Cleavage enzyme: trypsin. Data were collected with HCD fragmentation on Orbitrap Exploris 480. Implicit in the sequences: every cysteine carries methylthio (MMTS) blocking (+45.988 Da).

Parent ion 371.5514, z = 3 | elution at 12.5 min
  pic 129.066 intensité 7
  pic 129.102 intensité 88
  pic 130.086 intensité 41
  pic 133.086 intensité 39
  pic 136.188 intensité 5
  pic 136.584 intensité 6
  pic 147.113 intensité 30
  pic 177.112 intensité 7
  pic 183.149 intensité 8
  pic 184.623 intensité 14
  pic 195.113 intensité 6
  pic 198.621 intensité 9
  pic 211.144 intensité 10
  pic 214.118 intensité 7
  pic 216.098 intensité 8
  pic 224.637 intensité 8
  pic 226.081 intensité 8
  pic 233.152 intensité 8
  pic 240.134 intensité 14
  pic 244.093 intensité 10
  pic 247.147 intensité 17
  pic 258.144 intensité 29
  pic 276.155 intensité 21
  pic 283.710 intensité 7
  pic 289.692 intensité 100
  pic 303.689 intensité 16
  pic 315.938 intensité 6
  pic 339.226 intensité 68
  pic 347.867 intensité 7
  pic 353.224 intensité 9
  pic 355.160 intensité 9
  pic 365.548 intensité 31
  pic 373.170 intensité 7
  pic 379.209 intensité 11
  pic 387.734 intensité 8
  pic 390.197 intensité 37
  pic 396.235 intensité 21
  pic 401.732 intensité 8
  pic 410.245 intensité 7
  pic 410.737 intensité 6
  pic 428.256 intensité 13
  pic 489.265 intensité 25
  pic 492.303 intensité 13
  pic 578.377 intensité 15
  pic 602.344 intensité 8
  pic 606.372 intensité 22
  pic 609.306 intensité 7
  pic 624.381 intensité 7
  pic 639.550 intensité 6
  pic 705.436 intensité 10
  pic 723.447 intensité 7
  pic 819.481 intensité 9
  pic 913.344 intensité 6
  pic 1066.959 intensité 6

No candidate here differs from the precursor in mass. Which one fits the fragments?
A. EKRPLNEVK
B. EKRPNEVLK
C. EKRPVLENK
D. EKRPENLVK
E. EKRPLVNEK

Answer: E

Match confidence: 99%
Peak annotations: 129.10 (y1-18); 130.09 (y1-17); 147.11 (y1); 183.15 (int. PL-28); 198.62 (b3-18^2); 211.14 (int. PL); 214.12 (int. VN); 216.10 (int. NE-28); 226.08 (int. NE-18); 240.13 (b2-18); 244.09 (int. NE); 247.15 (b4-18^2); 258.14 (b2); 276.16 (y2); 303.69 (b5-18^2); 353.22 (b6-18^2); 365.55 (precursor-18^3); 373.17 (y3-17); 390.20 (y3); 396.24 (b3-18); 410.25 (b7-18^2); 410.74 (b7-17^2); 428.26 (y7^2); 489.27 (y4); 492.30 (y8^2); 602.34 (y5); 606.37 (b5-18); 624.38 (b5); 705.44 (b6-18); 723.45 (b6); 819.48 (b7-18)